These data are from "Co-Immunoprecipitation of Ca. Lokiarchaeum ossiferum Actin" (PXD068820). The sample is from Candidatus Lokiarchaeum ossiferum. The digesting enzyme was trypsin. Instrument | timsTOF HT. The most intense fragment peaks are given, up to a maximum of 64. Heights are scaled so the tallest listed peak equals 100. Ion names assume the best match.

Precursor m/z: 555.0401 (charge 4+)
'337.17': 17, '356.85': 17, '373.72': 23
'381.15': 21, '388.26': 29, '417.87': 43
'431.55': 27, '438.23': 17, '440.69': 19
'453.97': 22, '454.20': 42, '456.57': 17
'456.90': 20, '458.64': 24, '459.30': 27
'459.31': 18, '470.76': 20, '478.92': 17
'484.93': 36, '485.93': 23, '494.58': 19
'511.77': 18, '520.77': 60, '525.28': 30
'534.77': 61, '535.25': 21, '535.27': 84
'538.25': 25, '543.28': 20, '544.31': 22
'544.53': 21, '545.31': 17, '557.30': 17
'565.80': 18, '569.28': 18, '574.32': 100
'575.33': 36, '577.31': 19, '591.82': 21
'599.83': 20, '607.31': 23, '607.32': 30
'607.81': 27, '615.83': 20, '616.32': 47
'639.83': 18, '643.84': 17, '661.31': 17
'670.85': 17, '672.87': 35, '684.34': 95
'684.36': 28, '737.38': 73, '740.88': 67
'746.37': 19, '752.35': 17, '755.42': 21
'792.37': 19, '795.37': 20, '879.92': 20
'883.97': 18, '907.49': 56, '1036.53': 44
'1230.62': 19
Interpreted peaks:
388.26: y3
459.30: y4
574.32: y5
737.38: y6
907.49: y8
1036.53: y9
643.84: y11++
454.20: b4
534.77: b9++
356.85: b9+++
684.34: b12++
456.57: b12+++
740.88: b13++
879.92: b15++
557.30: y5-NH3
755.42: y13-H2O++
535.27: b5-H2O
Proposed sequence: THTNVHQLHLEGLYDAQLK, 98%
Modified residues: none; Formula: C98H153N29O30; Calculated monoisotopic mass: 2216.1338 Da; Cleavages seen: 10 of 18; Order not shown by the fragments: T1-N4, V5-L8, Q17-K19